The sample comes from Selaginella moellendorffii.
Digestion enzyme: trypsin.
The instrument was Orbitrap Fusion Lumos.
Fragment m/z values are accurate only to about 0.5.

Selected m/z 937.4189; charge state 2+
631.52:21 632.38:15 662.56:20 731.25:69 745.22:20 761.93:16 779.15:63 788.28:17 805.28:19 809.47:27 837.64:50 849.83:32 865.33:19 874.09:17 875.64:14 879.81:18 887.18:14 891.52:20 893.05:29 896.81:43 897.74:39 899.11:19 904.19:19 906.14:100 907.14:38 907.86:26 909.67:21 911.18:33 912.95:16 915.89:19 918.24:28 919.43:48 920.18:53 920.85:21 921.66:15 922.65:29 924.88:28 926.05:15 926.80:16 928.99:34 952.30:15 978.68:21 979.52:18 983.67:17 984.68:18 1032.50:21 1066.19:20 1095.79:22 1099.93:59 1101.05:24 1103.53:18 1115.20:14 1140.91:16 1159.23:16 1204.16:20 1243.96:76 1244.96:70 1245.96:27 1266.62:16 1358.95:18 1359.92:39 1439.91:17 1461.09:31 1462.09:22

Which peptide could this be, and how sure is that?
AEGEEDPYSSFNLLM(ox)R (99%)

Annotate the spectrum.
y5 (662.56), y7 (896.81), y8 (983.67), y10 (1243.96), y11 (1358.95), y14²⁺ (837.64), b6 (631.52), b8 (891.52), b9 (978.68), b13 (1439.91), y10 isotope (1244.96)

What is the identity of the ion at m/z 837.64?
The peak at m/z 837.64 is the ion y14²⁺, which here means the last 14 residues (GEEDPYSSFNLLMR), charge 2+.

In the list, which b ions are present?
b6, b8, b9 and b13.

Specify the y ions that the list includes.
y5, y7, y8, y10, y11 and y14.